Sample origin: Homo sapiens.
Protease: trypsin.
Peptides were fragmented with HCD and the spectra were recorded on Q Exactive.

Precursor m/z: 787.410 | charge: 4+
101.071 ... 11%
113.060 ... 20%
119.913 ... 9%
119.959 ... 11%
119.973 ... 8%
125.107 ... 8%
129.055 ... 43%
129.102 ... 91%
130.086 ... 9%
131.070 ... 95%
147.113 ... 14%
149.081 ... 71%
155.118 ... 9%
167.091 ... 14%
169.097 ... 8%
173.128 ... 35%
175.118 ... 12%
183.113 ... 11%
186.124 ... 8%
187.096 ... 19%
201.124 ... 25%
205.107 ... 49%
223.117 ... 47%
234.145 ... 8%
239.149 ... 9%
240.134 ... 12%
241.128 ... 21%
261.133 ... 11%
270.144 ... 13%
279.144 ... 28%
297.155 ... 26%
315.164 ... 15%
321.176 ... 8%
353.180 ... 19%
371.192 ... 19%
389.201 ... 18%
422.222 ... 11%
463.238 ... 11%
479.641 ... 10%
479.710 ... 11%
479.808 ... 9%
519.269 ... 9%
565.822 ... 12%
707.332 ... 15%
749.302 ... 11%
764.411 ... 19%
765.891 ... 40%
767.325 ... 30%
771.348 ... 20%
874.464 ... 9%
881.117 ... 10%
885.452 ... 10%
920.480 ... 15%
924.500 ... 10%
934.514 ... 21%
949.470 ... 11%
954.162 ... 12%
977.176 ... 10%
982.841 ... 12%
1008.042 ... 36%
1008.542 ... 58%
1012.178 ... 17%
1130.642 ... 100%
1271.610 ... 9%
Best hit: LSSTTQNNTGKPATSSANQKPVGLTGLATSSK (90%)
Formula: C130H224N40O50 | Calculated monoisotopic mass: 3145.6215 Da | Share of listed intensity explained: 39% | Backbone bonds with an ion: 11 of 31 | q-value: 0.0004 | Organism: Homo sapiens | Neutral mass: 3145.611 Da
Interpreted peaks:
147.113  y1
234.145  y2
321.176  y3
422.222  y4
764.411  y8
934.514  y10
1130.642  y12
565.822  y12^2
1008.042  y21^2
982.841  y30^3
201.124  b2
389.201  b4
885.452  b27^3
129.102  y1-H2O
130.086  y1-NH3
183.113  b2-H2O
270.144  b3-H2O
371.192  b4-H2O
173.128  a2
101.071  immonium Q
1008.542  y21^2 isotope